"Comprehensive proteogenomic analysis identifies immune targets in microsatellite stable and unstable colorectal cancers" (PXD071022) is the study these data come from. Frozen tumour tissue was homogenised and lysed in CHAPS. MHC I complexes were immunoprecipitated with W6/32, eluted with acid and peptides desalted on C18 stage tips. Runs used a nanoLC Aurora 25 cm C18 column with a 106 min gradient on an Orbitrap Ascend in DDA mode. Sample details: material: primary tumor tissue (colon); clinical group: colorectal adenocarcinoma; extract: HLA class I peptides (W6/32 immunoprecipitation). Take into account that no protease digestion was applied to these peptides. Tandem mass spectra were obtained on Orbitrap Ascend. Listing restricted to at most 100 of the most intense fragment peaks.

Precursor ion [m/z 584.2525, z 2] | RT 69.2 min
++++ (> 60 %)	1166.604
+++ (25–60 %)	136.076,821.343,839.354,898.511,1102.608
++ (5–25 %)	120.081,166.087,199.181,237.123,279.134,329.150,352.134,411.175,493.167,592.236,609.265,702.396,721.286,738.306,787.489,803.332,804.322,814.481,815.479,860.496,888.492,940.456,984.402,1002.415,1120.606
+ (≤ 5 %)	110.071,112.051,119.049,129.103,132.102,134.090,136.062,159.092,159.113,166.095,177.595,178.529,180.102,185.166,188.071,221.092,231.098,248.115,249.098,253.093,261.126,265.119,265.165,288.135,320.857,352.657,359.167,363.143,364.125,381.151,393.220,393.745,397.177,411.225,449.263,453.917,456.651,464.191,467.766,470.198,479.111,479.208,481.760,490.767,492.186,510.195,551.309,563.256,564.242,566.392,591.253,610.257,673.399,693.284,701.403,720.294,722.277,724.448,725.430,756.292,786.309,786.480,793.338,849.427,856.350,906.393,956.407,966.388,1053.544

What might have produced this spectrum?
QHDEVETYF (very high, 99%)

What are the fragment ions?
110.071 is immonium H | 120.081 is immonium F | 136.076 is immonium Y | 166.087 is y1 | 248.115 is b2-H2O | 249.098 is b2-NH3 | 329.150 is y2 | 363.143 is b3-H2O | 364.125 is b3-NH3 | 381.151 is b3 | 411.175 is b7-H2O 2+ | 492.186 is b4-H2O | 493.167 is b4-NH3 | 510.195 is b4 | 591.253 is b5-H2O | 592.236 is b5-NH3 | 609.265 is b5 | 720.294 is b6-H2O | 721.286 is b6-NH3 | 738.306 is b6 | 821.343 is b7-H2O | 839.354 is b7 | 984.402 is b8-H2O | 1002.415 is b8

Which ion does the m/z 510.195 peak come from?
You are looking at b4 at m/z 510.195, which corresponds to the first 4 residues (QHDE), charge 1+.

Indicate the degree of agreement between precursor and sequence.
Theory gives m/z 584.2513; the error is then +2.1 ppm.

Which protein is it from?
Thimet oligopeptidase (THOP1, P52888), residues 464 to 472.

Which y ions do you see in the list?
y1 and y2.